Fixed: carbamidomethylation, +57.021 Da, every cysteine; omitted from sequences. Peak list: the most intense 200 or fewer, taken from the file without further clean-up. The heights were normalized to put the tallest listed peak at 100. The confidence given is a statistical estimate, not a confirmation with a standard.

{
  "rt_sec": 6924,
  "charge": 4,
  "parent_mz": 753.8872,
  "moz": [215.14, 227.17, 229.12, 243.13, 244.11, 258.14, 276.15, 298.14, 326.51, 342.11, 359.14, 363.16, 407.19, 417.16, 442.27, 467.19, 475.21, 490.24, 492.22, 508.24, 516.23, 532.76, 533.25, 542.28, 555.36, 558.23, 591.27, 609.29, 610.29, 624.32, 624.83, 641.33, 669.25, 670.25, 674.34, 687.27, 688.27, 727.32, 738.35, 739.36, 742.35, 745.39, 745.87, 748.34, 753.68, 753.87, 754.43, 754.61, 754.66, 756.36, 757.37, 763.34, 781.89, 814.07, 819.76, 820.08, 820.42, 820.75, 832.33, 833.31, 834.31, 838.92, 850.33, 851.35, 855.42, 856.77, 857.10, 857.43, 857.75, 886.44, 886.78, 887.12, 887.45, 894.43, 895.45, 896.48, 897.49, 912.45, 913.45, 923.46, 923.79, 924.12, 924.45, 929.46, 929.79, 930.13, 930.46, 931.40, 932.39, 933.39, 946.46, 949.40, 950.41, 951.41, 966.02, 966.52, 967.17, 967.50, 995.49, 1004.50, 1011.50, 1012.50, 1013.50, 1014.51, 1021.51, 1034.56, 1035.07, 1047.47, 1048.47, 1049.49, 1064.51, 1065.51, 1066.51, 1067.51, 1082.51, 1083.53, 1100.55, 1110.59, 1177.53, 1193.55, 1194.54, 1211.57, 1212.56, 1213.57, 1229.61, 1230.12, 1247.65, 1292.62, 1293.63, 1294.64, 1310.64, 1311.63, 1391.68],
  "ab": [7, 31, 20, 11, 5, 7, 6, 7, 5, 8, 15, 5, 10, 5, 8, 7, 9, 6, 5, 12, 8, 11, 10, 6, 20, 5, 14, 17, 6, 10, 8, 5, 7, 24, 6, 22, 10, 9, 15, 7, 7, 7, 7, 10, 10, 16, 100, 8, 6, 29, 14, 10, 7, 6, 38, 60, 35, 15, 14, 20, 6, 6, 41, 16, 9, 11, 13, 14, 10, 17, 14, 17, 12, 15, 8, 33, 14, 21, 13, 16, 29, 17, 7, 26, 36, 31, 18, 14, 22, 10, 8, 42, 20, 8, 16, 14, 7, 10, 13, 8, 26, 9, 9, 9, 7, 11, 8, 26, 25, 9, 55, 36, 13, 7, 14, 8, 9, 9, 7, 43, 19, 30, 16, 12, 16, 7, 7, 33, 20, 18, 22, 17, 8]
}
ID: LLEAEPEYHSLLQELHVDPEDLPAVR, 0.90
Modifications: none | Chemical formula: C135H210N34O44 | Explained intensity: 29% | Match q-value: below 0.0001 | Precursor neutral mass: 3011.520 Da | Order taken from the database: A4-E5, P6-Y8, S10-Q13, E14-L15, P19-D21, P23-R26
Peaks accounted for: y4 (442.27) | y5 +L (555.36) | y8 +PED (896.48) | y9 +D (1011.50) | y10 +V (1110.59) | y11 +H (1247.65) | y11++ (624.32) | y13++ +EL (745.39) | y17++ (966.02) | y18++ +H (1034.56) | y21+++ +PEY (819.76) | y23+++ +AE (886.44) | y24+++ +E (929.46) | b2 +LL (227.17) | b9 (1082.51) | b21++ (1229.61) | b22+++ +L (857.75) | b9-H2O (1064.51) | b9-H2O++ (532.76) | b9-H2O++ isotope (533.25) | y8 isotope (897.49) | y24+++ isotope (929.79) | y24+++ 2nd isotope (930.13) | y24+++ 3rd isotope (930.46) | y17++ isotope (966.52) | y9 isotope (1012.50) | y9 2nd isotope (1013.50) | y9 3rd isotope (1014.51) | y18++ isotope (1035.07) | b9-H2O isotope (1065.51) | b9-H2O 2nd isotope (1066.51) | b9-H2O 3rd isotope (1067.51) | b21++ isotope (1230.12)

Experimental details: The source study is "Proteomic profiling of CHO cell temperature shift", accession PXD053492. Sample from Cricetulus griseus. The sample: strain: CHO-K1 (monoclonal antibody producing); material: cells; medium: SFM-II; treatment: 37 °C (no shift). Digestion: trypsin. Acquired on Orbitrap Eclipse with HCD.